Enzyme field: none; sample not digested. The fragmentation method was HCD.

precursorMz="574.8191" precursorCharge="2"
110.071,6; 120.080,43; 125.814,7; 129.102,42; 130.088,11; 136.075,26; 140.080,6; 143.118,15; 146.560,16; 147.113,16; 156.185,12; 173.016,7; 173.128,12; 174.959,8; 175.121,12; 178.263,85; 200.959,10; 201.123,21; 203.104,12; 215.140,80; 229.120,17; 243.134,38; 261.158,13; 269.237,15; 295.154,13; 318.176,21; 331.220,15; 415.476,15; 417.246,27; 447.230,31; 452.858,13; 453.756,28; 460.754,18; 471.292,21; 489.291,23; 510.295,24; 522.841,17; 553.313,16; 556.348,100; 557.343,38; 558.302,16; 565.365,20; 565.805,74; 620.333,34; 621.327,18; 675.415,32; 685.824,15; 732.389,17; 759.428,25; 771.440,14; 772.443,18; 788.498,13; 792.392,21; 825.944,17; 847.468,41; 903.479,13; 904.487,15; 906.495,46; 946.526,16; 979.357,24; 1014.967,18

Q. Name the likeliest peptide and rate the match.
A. ELFDKVVGNK [almost certain]

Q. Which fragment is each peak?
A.
* 120.080 = Imm-F
* 129.102 = y1-H2O+
* 130.088 = y1-NH3+
* 147.113 = y1+
* 215.140 = a2+
* 243.134 = b2+
* 261.158 = y2+
* 318.176 = y3+
* 417.246 = y4+
* 453.756 = y8++
* 510.295 = y9++
* 565.805 = precursor-H2O++
* 732.389 = b6+
* 759.428 = y7+
* 906.495 = y8+

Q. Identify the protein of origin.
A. Serine/threonine-protein kinase Chk2 (CHEK2, O96017), residues 308 to 317.

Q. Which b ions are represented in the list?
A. b2 and b6.

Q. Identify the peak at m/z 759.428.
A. The peak at m/z 759.428 is the ion y7+, which here means the last 7 residues (DKVVGNK), charge 1+.